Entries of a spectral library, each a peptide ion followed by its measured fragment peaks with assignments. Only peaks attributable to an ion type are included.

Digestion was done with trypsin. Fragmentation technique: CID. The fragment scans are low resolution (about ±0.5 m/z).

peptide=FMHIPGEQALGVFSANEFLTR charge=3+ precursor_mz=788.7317
mz=276.21 int=10 y2
mz=389.27 int=11 y3
mz=506.57 int=22 b9 2+
mz=536.36 int=31 y4
mz=543.06 int=14 y9 2+
mz=563.05 int=29 b10 2+
mz=591.54 int=24 b11 2+
mz=641.07 int=94 b12 2+
mz=665.54 int=15 y5
mz=714.71 int=100 b13 2+
mz=758.14 int=54 b14 2+
mz=777.15 int=54 y14 2+
mz=779.46 int=47 y6
mz=780.58 int=18 y6 M+1
mz=850.51 int=51 y7
mz=851.63 int=23 y7 M+1
mz=915.32 int=46 b17 2+
mz=918.74 int=37 y17 2+
mz=937.56 int=65 y8
mz=938.61 int=35 y8 M+1
mz=975.34 int=11 y18 2+
mz=988.87 int=43 b18 2+
mz=1011.44 int=11 b9
mz=1045.34 int=65 b19 2+
mz=1084.65 int=52 y9
mz=1096.00 int=31 b20 2+
mz=1240.78 int=18 y11
mz=1241.70 int=11 y11 M+1
Posterior probability: 99%

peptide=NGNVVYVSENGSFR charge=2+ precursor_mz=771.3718
mz=286.17 int=4 b3
mz=322.17 int=7 y2
mz=385.17 int=22 b4
mz=409.22 int=5 y3
mz=466.33 int=17 y4 or b5-H2O
mz=467.36 int=20 b5-NH3
mz=484.27 int=19 b5
mz=580.41 int=21 y5
mz=630.20 int=10 b6-NH3
mz=647.20 int=11 b6
mz=709.39 int=26 y6
mz=746.29 int=23 b7
mz=747.35 int=9 b7 M+1
mz=762.83 int=100 precursor-H2O 2+
mz=796.36 int=81 y7
mz=797.38 int=14 y7 M+1
mz=815.32 int=5 b8-H2O
mz=816.33 int=8 b8-NH3
mz=833.34 int=5 b8
mz=895.39 int=35 y8
mz=896.54 int=8 y8 M+1
mz=962.22 int=10 b9
mz=1058.49 int=99 y9
mz=1133.49 int=4 b11
mz=1157.44 int=62 y10
mz=1158.56 int=16 y10 M+1
mz=1220.38 int=6 b12
mz=1256.64 int=6 y11
mz=1367.52 int=6 b13
Posterior probability: 99%

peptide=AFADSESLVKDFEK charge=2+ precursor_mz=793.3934
mz=423.32 int=19 y3
mz=492.28 int=7 b5
mz=538.32 int=20 y4
mz=591.22 int=38 y10 2+
mz=620.99 int=5 b6
mz=649.02 int=33 y11 2+ or y5-NH3
mz=666.36 int=56 y5
mz=684.48 int=53 y12 2+
mz=690.08 int=15 b7-H2O
mz=747.39 int=10 y6-H2O
mz=757.95 int=9 y13 2+
mz=765.49 int=38 y6
mz=784.35 int=100 precursor-H2O 2+
mz=821.30 int=5 b8
mz=878.51 int=9 y7
mz=902.23 int=8 b9-H2O
mz=965.41 int=46 y8
mz=966.48 int=8 y8 M+1
mz=1094.43 int=10 y9
mz=1163.35 int=38 b11
mz=1164.33 int=5 b11 M+1
mz=1181.47 int=35 y10
mz=1279.48 int=5 y11-NH3
mz=1296.46 int=27 y11
mz=1310.59 int=10 b12
mz=1367.32 int=14 y12
mz=1439.42 int=27 b13
Posterior probability: 99%

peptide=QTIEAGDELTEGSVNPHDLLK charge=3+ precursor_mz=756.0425
mz=326.18 int=3 b3-NH3
mz=454.31 int=3 b4-H2O
mz=455.23 int=6 b4-NH3
mz=488.31 int=3 y4
mz=526.28 int=3 b5-NH3
mz=540.57 int=6 y10 2+
mz=605.05 int=4 y11 2+
mz=655.41 int=11 y12 2+
mz=722.48 int=12 y6
mz=723.50 int=4 y6 M+1
mz=776.59 int=10 y14 2+
mz=834.24 int=12 y15 2+
mz=836.52 int=17 y7
mz=837.56 int=4 y7 M+1
mz=862.65 int=100 y16 2+
mz=898.18 int=62 y17 2+
mz=935.67 int=4 y8
mz=939.53 int=8 b9-H2O
mz=962.73 int=38 y18 2+
mz=1019.27 int=33 y19 2+
mz=1022.56 int=6 y9
mz=1023.62 int=3 y9 M+1
mz=1051.78 int=20 b20-H2O 2+
mz=1079.66 int=6 y10
mz=1080.58 int=3 y10 M+1
mz=1208.60 int=3 y11
Posterior probability: 99%

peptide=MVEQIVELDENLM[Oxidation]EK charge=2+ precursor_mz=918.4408
mz=423.18 int=13 y3
mz=488.30 int=15 b4
mz=536.34 int=12 y4
mz=573.36 int=7 a5
mz=584.38 int=7 b5-NH3
mz=601.33 int=31 b5
mz=602.41 int=10 b5 M+1
mz=650.39 int=19 y5
mz=651.46 int=7 y5 M+1
mz=683.45 int=9 b6-NH3
mz=700.40 int=24 b6
mz=701.50 int=8 b6 M+1
mz=779.53 int=23 y6
mz=780.54 int=7 y6 M+1
mz=803.69 int=18 y13 2+
mz=811.38 int=11 b7-H2O
mz=829.49 int=34 b7
mz=830.48 int=11 b7 M+1
mz=876.56 int=8 y7-H2O
mz=894.44 int=100 y7
mz=895.54 int=40 y7 M+1
mz=942.54 int=33 b8
mz=943.59 int=13 b8 M+1
mz=1007.53 int=68 y8
mz=1008.62 int=20 y8 M+1
mz=1057.68 int=12 b9
mz=1058.73 int=8 b9 M+1
mz=1136.56 int=84 y9
mz=1137.57 int=50 y9 M+1
mz=1235.75 int=84 y10
mz=1236.64 int=42 y10 M+1
mz=1300.52 int=10 b11
mz=1348.67 int=14 y11
mz=1349.74 int=11 y11 M+1
mz=1413.72 int=22 b12
mz=1414.67 int=12 b12 M+1
mz=1560.83 int=9 b13
Posterior probability: 99%

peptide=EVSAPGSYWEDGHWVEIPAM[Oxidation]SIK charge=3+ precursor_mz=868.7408
mz=369.22 int=2 b4-H2O
mz=662.41 int=5 y6
mz=663.39 int=2 y6 M+1
mz=740.36 int=59 y19 3+
mz=775.51 int=2 y7
mz=904.47 int=5 y8
mz=905.47 int=2 y8 M+1
mz=907.73 int=11 y15 2+
mz=1032.65 int=2 y17 2+
mz=1061.19 int=7 y18 2+
mz=1109.88 int=100 y19 2+
mz=1188.85 int=31 y21 2+
Posterior probability: 99%